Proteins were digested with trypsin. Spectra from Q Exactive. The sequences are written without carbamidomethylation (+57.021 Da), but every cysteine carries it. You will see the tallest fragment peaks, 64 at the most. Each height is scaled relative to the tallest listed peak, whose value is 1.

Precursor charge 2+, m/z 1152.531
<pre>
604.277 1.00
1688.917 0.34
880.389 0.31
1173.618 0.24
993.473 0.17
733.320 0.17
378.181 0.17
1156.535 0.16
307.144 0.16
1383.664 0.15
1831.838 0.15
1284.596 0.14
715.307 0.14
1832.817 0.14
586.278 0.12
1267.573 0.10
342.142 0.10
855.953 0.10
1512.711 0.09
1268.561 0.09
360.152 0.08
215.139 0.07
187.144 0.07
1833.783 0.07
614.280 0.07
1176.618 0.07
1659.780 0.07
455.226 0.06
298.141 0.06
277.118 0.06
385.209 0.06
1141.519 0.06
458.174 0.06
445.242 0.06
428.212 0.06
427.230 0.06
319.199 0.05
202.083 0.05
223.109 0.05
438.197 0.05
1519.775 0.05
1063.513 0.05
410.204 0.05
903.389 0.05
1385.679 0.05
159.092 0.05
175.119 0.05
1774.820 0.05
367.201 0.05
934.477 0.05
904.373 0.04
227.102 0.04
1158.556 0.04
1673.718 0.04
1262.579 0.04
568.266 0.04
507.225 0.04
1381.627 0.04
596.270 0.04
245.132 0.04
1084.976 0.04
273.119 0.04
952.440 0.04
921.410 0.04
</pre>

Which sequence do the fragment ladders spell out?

At charge 2+, a precursor m/z of 1152.531 gives a neutral mass of 2303.047 Da.

In the y series, reading runs from the C-terminus and begins at water plus a proton (19.018):
y2 307.144: +288.126 = a gap that could be C(+57.02) + K
y3 378.181: +71.037 = A
y4 507.225: +129.044 = E
y5 604.277: +97.052 = P
y6 733.320: +129.043 = E
y7 880.389: +147.069 = F
y8 993.473: +113.084 = L/I
y9 1156.535: +163.062 = Y
y10 1284.596: +128.061 = Q
y11 1383.664: +99.068 = V
y12 1512.711: +129.047 = E
y13 1659.780: +147.069 = F
y15 1831.838: +172.058 = a gap that could be D + G
MH+ exceeds the last y ion by 472.22, corresponding to residues left unassigned

In the b series, reading runs from the N-terminus and begins at a proton (1.007):
b(n) 273.119: +272.112 = residues left unassigned
b(n) 360.152: +87.033 = S

Between the cleavages of b 360.152 and y 1831.838, by the precursor mass: 113.07 = L/I

From these steps alone: <272.112>SL<172.058>FEVQYLFEPEA<288.126>. Any L could be I.

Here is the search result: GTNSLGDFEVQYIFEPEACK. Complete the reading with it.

272.112 = GTN (calculated 272.112)
172.058 = GD (calculated 172.048)
288.126 = C[+57.0215]K (calculated 288.126)
The whole peptide comes to 2303.042 Da, against 2303.047 measured.

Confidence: very strong
Fragment assignments:
  307.144 y2
  378.181 y3
  507.225 y4
  604.277 y5
  733.320 y6
  880.389 y7
  993.473 y8
  1156.535 y9
  1284.596 y10
  1383.664 y11
  1512.711 y12
  1659.780 y13
  1831.838 y15
  273.119 b3
  360.152 b4
  715.307 y6-H2O
  1267.573 y10-NH3
  342.142 b4-H2O
  455.226 b5-H2O
  903.389 b9-H2O
  904.373 b9-NH3
  202.083 internal-NS
  227.102 internal-EP
  277.118 internal-FE
  298.141 internal-PEA
  458.174 internal-PEAC